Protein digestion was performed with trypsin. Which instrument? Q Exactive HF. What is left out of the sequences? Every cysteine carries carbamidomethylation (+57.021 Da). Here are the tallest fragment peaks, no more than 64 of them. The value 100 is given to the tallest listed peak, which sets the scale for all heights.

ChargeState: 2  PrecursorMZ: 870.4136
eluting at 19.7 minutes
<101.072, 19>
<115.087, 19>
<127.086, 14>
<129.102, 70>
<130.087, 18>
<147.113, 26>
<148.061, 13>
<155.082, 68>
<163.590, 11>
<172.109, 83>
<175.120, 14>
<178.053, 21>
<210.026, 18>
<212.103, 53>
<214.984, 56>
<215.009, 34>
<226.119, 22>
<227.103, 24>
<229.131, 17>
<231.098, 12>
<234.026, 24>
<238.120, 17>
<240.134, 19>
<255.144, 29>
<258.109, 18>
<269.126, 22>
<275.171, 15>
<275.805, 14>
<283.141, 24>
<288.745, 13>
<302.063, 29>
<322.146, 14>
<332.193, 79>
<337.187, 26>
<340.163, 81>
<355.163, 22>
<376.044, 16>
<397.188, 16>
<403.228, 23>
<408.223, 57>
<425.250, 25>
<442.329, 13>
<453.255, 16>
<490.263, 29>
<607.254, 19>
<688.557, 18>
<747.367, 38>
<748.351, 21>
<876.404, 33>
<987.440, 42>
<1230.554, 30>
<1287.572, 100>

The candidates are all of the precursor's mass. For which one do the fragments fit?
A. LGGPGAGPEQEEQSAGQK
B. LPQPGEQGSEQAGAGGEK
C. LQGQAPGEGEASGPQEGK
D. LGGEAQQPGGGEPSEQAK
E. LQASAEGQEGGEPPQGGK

Final answer: A, LGGPGAGPEQEEQSAGQK. Tally of matched b and y ions: 9 for A, 1 for B, 1 for C, 1 for D and 1 for E.

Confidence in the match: 0.99
Peak assignments:
1287.572: y12
332.193: y3
129.102: y1-H2O
212.103: int GGP
987.440: y9-NH3
747.367: y7
876.404: y8
1230.554: y11
490.263: y5
147.113: y1
283.141: int GPGA
403.228: y4
355.163: int PEQ
226.119: int PGA
269.126: int GGPG
748.351: y15-NH3²⁺
101.072: immonium Q
130.087: y1-NH3
275.171: y2